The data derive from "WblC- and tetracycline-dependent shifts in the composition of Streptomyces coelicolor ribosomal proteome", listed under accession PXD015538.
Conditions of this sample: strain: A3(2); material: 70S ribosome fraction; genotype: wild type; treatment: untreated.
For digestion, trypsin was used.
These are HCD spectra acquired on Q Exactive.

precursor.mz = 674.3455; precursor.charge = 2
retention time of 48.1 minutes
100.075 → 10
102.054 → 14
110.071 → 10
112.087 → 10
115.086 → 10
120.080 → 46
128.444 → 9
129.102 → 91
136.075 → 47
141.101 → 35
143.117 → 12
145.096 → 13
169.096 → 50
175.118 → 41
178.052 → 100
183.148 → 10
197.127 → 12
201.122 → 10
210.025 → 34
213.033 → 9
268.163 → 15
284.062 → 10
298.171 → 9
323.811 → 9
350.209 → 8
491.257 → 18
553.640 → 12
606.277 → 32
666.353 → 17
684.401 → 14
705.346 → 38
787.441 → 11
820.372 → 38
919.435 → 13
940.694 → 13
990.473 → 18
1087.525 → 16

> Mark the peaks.
112.087 R-NH3 immonium; 120.080 F immonium; 175.118 y1; 268.163 internal-PAV; 491.257 y5; 606.277 y6; 705.346 y7; 820.372 y8; 919.435 y9; 990.473 y10; 1087.525 y11

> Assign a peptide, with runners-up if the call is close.
IFPAVDVDASGTR, probability 99%

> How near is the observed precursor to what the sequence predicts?
The mass error is -4.9 ppm, as the calculated m/z is 674.3488.

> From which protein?
Transcription termination factor Rho (rho, Q8CJR6), residues 621 to 633.

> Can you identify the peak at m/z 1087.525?
You are looking at y11 at m/z 1087.525, which corresponds to the last 11 residues (PAVDVDASGTR), charge 1+.

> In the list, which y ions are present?
y1, y5, y6, y7, y8, y9, y10 and y11.